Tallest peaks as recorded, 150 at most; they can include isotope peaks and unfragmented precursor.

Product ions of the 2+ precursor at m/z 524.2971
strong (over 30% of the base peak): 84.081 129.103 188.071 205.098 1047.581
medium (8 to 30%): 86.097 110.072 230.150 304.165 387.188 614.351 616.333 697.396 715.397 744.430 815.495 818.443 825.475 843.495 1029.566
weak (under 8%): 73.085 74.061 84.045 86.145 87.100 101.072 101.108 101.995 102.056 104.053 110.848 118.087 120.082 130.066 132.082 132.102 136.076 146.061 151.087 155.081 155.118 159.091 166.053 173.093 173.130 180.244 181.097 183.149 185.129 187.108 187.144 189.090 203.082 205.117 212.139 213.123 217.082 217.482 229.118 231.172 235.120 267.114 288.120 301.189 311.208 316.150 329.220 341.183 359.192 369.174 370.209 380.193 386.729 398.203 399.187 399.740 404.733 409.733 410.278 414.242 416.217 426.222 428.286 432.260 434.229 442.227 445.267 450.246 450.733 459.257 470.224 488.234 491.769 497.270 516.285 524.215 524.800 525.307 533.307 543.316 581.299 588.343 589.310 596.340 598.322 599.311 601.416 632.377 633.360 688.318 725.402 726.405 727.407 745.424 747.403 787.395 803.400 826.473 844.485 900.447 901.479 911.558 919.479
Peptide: KTADVTKVW - 0.99
Modified residues: none
Molecular formula: C48H78N12O14
Monoisotopic mass: 1046.5760 Da
Error: +3.4 ppm
Intensity explained: 49%
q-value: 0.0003
Precursor neutral mass: 1046.580 Da
Stretches of unproven order: none
Fragment annotation:
  84.081 immonium K-NH3
  1047.581 precursor
  205.098 y1
  843.495 b8
  825.475 b8-H2O
  230.150 b2
  744.430 b7
  304.165 y2
  616.333 b6
  815.495 a8
  387.188 int. TADV
  818.443 y7
  101.108 a1
  919.479 y8
  598.322 b6-H2O
  159.091 immonium W
  329.220 int. VTK
  416.217 b4
  432.260 y3
  533.307 y4
  212.139 b2-H2O
  428.286 int. VTKV
  288.120 int. TAD
  826.473 b8-H2O isotope
  398.203 b4-H2O
  727.407 b7-NH3
  901.479 y8-H2O
  599.311 b6-NH3
  632.377 y5
  301.189 b3
  747.403 y6
  311.208 int. VTK-H2O
  74.061 immonium T
  213.123 b2-NH3
  399.187 b4-NH3
  409.733 y7++
  497.270 b5-H2O
  316.150 int. DVT
  516.285 y4-NH3

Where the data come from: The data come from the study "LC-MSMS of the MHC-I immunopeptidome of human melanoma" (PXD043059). The analysed material came from Homo sapiens. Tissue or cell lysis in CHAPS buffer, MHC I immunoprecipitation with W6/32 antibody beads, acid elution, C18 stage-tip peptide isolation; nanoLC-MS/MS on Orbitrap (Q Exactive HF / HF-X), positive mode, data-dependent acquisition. Enzyme field: none; sample not digested.